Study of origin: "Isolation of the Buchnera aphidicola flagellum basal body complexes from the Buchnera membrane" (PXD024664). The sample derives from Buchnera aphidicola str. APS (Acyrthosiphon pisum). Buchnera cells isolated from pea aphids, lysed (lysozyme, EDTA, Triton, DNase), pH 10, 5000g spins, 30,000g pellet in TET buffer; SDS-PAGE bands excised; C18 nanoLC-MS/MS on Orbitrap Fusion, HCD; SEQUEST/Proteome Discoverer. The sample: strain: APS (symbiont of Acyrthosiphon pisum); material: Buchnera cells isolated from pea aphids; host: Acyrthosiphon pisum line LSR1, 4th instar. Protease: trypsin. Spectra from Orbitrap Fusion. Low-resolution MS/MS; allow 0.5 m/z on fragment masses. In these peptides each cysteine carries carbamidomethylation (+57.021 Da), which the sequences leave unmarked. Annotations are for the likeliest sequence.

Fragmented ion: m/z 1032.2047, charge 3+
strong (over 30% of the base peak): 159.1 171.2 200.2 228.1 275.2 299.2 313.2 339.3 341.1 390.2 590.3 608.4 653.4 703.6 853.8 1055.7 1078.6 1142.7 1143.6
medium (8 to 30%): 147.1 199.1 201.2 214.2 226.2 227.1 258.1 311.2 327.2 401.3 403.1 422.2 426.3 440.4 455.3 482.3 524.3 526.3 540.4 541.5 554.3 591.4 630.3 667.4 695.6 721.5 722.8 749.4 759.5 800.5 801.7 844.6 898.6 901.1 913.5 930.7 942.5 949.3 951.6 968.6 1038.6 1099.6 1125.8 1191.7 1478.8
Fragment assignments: 147.1 (y1 +K) | 275.2 (y2 +Q) | 390.2 (y3 +D) | 590.3 (y5 +SI) | 703.6 (y6 +I) | 930.7 (y8 +QV) | 1142.7 (y10 +PD) | 199.1 (b2 +VV) | 313.2 (b3 +N) | 426.3 (b4 +I) | 540.4 (b5 +N) | 653.4 (b6 +I) | 327.2 (b6²⁺) | 968.6 (b9 +SDL) | 1055.7 (b10 +S) | 258.1 (y2-NH3) | 913.5 (y8-NH3) | 951.6 (b9-NH3) | 1038.6 (b10-NH3) | 171.2 (a2) | 159.1 (immonium W) | 591.4 (y5 isotope) | 1143.6 (y10 isotope)
Peptide: VVNINISDLSPQITWGTNPDQVISIDQK (very high)
Modifications: none | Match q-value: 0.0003 | Precursor neutral mass: 3093.592 Da